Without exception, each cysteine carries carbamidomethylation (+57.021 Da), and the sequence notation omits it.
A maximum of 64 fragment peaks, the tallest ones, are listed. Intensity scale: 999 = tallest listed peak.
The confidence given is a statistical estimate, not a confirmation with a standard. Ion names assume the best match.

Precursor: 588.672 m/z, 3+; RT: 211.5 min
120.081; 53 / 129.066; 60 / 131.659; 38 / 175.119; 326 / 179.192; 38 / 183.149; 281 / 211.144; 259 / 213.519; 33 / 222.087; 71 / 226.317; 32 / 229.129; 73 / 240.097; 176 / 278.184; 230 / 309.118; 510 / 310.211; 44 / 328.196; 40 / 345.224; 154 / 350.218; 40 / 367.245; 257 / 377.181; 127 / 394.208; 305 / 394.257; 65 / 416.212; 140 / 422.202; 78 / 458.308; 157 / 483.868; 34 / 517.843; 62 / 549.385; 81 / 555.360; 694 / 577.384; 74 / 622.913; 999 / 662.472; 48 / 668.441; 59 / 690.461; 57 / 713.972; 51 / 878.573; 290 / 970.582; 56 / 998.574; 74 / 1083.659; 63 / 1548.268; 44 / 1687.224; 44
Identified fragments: 622.91 y11^2, 555.36 y5, 309.12 b3-98, 175.12 y1, 878.57 y8, 183.15 int LP-28, 211.14 int LP, 367.25 int PLR, 278.18 y5^2, 240.10 b2, 458.31 y4, 345.22 y3, 422.20 b4-98, 998.57 b9-98, 577.38 int PLRPI, 229.13 y2-17, 222.09 b2-18, 517.84 y9^2, 668.44 y6, 690.46 int PLRPII, 713.97 y13-98^2, 310.21 int PLV, 328.20 y3-17
Candidates, best first: {"(pyro)-QQS(ph)LPLRPIIPLVAR": "99%"}
Modified residues: cyclisation to pyroglutamate on the N-terminus and phosphorylation on S3
Molecular formula: C78H135N22O22P
Theoretical neutral mass: 1762.9859 Da
Bond coverage: 9 of 14
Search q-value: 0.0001
Protein: TBC1 domain family member 22B (TBC1D22B, Q9NU19)
Residues: 152-166
Species: Homo sapiens
Neutral mass: 1762.994 Da
Stretches of unproven order: Q1-Q2, S3-L4, P5-L6, P8-I9, V13-A14

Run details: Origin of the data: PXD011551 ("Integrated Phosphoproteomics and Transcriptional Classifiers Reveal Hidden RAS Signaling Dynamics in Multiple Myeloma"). This one is from Homo sapiens. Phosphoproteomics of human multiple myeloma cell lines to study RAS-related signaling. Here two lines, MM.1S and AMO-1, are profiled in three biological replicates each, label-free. Recorded for this sample: health: multiple myeloma; strain: MM.1S; extract: phosphopeptide enrichment (Fe3+-IMAC). Digestion: trypsin. Fragmentation by HCD; spectra measured on Q Exactive Plus.